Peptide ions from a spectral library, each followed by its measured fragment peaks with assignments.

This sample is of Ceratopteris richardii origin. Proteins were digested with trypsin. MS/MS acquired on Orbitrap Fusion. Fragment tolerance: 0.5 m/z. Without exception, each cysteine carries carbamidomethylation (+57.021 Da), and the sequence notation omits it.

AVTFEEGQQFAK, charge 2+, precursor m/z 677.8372
365.31=7 = y3
401.25=7 = b4-H2O
493.31=15 = y4
512.39=10
541.98=8
546.91=11
548.34=11 = b5
556.36=10
561.93=13
563.39=7
585.71=9
589.13=7
592.76=59 = y10++
593.48=7
595.34=9
599.65=6
604.88=7
620.77=7
622.24=7
633.56=8
636.01=11
638.61=8
642.46=12 = y11++
643.97=10
645.53=9
646.47=8
647.72=7
649.49=8
650.63=9
651.71=8
652.42=7
653.86=7
655.75=9
659.24=35 = b6-H2O
660.26=42
661.49=9
662.34=10
663.36=8
665.81=39
666.85=17
668.17=76
668.98=100 = precursor-H2O++
711.37=8
714.97=8
729.44=12
730.29=7
765.42=12
807.35=21 = y7
808.32=13 = y7 iso1
822.48=6
827.42=7
838.36=7
862.34=8 = b8
909.58=9
915.69=8
928.68=12
936.43=16 = y8
937.49=6 = y8 iso1
990.50=16 = b9
999.39=8
1184.60=8 = y10
1185.55=7 = y10 iso1
1191.56=7 = b11-NH3
1208.47=15 = b11
Estimated confidence: 99%